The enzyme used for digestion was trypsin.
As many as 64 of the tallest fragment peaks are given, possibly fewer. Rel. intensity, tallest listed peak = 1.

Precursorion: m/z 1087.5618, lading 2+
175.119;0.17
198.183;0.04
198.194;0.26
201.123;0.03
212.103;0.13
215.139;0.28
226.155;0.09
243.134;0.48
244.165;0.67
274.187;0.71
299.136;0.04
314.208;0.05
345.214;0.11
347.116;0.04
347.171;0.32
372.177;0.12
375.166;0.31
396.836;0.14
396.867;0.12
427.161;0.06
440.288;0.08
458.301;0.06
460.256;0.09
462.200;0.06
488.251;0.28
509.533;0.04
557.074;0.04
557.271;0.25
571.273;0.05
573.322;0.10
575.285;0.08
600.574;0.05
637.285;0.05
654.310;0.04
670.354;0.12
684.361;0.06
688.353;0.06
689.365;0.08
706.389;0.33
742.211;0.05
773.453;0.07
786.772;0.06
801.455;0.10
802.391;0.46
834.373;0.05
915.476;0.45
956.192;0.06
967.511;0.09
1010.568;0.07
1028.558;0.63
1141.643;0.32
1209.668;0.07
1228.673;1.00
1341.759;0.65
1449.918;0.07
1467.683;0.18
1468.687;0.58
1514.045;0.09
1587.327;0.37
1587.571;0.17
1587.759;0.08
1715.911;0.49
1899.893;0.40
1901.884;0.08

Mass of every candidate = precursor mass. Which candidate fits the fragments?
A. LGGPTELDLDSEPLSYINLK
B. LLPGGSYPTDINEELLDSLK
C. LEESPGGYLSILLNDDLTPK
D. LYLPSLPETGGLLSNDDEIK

The answer is C.

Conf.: high
Explained peaks:
244.165: y2
345.214: y3
458.301: y4
573.322: y5
688.353: y6
802.391: y7
915.476: y8
1028.558: y9
1141.643: y10
1228.673: y11
1341.759: y12
1715.911: y16
243.134: b2
372.177: b3
226.155: y2-H2O
440.288: y4-H2O
215.139: a2
201.123: internal LS
212.103: internal PGG
299.136: internal SPGG
314.208: internal LSI
375.166: internal PGGY
488.251: internal PGGYL
575.285: internal PGGYLS